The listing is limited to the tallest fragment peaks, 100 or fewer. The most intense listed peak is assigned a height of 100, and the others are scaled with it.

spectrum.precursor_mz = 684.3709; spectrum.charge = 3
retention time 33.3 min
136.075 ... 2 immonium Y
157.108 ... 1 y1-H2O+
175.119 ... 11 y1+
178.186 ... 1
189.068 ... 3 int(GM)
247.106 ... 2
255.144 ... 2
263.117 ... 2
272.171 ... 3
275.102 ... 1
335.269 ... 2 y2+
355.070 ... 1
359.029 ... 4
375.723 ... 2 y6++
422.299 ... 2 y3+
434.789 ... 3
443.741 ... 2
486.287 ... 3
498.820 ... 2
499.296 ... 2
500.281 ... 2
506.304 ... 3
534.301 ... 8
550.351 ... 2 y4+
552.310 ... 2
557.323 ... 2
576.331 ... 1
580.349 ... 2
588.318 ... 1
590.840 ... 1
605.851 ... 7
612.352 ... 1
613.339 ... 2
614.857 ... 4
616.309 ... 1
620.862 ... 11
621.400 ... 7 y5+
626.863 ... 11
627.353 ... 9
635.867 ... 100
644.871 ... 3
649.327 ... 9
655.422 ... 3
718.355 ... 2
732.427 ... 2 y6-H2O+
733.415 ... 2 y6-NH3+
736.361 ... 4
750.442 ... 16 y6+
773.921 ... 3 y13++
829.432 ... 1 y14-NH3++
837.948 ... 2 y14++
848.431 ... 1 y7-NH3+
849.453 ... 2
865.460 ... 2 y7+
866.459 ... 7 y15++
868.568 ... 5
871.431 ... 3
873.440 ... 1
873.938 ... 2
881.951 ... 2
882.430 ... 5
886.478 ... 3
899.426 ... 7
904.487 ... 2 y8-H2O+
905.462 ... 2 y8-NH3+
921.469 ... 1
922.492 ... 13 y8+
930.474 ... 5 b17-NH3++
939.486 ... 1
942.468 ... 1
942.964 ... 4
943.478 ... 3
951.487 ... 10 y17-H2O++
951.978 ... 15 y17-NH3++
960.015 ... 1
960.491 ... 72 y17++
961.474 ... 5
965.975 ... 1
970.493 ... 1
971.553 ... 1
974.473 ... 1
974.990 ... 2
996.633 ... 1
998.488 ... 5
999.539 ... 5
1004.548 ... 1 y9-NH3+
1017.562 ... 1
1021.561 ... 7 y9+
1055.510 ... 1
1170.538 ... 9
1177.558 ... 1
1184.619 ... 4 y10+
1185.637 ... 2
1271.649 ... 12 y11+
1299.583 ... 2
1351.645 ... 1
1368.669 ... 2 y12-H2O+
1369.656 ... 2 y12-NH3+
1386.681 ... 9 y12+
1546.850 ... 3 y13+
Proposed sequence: (+32.06)-VGMGQK(+32.06)DSYVGDEAQSK(+32.06)R (prob. 90%)
Modifications: a deuterated dimethyl label on the N-terminus, a deuterated dimethyl label on K6 and a deuterated dimethyl label on K17; Molecular formula: C86H131[2H]12N25O30S; Calculated monoisotopic mass: 2050.0907 Da; Precursor error: +0.1 ppm

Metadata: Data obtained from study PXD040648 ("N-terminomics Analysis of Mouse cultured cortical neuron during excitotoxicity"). Sample: Mus musculus. Experimental condition: strain: C57BL/6; material: primary cortical neurons (embryonic, 7 days in vitro); medium: neurobasal medium with B27; extract: N-terminal peptide enrichment (TAILS); fraction: fraction 2. The proteins were cleaved with trypsin. The spectra come from LTQ Orbitrap, and fragmentation was by HCD.